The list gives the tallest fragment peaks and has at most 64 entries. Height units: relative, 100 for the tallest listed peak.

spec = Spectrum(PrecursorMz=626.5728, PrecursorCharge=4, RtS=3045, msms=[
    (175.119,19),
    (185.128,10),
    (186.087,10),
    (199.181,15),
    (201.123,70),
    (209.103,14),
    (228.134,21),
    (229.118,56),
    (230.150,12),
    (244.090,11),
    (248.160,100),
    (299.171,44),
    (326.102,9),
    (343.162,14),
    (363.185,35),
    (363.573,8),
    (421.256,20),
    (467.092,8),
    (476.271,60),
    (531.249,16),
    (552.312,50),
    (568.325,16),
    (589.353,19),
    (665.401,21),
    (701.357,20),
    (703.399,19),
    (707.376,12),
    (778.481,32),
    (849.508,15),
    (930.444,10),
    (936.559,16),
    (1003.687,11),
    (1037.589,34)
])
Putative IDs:
1. VENALLTTIHSYTNDQNLLDTK (highly likely, 90%)
Theoretical neutral mass: 2502.2602 Da; Explained intensity: 58%; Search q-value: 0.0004
Marked peaks: internal AL 185.13, internal NA 186.09, a2 201.12, internal NL 228.13, b2 229.12, y2-18 230.15, internal EN 244.09, y2 248.16, internal NAL 299.17, b3 343.16, y3 363.19, y4 476.27, y5 589.35, y6 703.40

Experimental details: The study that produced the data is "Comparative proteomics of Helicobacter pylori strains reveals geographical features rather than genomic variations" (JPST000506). Experimental condition: organism: Helicobacter pylori. Enzymatic digestion was performed using trypsin.